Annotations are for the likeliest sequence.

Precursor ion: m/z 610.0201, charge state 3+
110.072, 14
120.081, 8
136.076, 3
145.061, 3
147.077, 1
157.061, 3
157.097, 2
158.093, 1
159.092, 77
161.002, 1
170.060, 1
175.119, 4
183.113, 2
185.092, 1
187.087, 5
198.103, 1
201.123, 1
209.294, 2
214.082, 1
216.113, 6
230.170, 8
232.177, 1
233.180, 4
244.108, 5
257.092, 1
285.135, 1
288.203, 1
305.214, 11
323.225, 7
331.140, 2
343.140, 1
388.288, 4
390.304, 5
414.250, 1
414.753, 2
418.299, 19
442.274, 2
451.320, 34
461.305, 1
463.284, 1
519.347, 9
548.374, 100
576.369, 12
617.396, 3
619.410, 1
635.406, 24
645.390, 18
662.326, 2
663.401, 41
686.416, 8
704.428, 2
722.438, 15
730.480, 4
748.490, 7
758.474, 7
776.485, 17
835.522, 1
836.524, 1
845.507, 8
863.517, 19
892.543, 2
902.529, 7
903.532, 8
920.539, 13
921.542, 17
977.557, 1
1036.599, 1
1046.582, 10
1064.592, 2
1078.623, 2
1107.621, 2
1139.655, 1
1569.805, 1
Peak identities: GS internal 145.06, SP-28 internal 157.10, imm. W 159.09, SL-18 internal 183.11, SP internal 185.09, SL internal 201.12, GW-28 internal 216.11, GW internal 244.11, intact tag 305.21, SGW internal 331.14, a1 390.30, b1 418.30, y1 451.32, b2 519.35, y2 548.37, b3 576.37, y3-18 617.40, y3 635.41, b4-18 645.39, b4 663.40, y4-18 704.43, y4 722.44, a5 748.49, b5-18 758.47, b5 776.49, a6 835.52, b6-18 845.51, b6 863.52, a7 892.54, b7-18 902.53, b7 920.54
Peptide matches: {"[+304.2071]-LTGSLSGWSSPK[+304.2071]": "99%"}
Mods: a TMTpro tag on the N-terminus and a TMTpro tag on K12
Theoretical neutral mass: 1827.0387 Da
Share of listed intensity explained: 76%
Bond coverage: 11 of 11
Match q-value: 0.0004

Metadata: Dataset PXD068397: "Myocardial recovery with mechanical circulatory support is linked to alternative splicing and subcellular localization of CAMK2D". Organism(s): Homo sapiens. Enzyme: trypsin. Acquired on Q Exactive HF-X. Fragments with a clear isotope pattern were recalculated as singly charged ions.